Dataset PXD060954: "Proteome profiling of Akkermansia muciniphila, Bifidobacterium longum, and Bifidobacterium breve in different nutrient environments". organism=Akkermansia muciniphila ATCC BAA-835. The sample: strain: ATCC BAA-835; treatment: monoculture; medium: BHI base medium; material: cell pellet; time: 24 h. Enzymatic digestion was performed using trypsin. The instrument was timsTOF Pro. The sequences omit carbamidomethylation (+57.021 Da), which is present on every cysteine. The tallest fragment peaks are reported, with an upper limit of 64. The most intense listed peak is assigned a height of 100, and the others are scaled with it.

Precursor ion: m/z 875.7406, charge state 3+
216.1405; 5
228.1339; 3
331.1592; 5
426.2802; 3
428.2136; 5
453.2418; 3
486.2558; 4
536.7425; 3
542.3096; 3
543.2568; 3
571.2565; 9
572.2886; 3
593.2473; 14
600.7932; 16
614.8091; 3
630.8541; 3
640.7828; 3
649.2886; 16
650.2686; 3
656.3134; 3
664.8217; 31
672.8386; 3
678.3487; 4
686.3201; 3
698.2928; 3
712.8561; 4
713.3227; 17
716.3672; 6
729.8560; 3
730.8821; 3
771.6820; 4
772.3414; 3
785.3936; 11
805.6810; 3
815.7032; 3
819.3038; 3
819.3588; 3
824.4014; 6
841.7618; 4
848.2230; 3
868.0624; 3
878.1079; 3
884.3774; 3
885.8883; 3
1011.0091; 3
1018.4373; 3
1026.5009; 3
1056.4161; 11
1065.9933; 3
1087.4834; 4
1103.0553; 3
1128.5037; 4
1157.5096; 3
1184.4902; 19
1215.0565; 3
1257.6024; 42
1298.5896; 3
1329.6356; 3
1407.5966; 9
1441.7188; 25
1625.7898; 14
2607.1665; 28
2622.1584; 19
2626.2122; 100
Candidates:
* VVAQHNYMSGLGALQGDT(-18.01)SNDYFR, less likely, 15%
* VVAQHNYMSGLGALQGDTS(-18.01)NDYFR, less likely, 10%
* VVAQHNYMSGLGALQGDTSND(-18.01)YFR, less likely, 10%
* another sequence or form, more likely than not, 65%
Fragment annotation for the first candidate: 1257.6024 (b12), 664.8217 (b13^2+), 1441.7188 (b14), 1184.4902 (y10), 713.3227 (y13^2+), 600.7932 (b11^2+), 649.2886 (y11^2+), 785.3936 (b15^2+), 1087.4834 (b10), 712.8561 (b14-NH3^2+), 640.7828 (y11-NH3^2+), 228.1339 (int(GLG)), 884.3774 (y7), 656.3134 (b13-NH3^2+)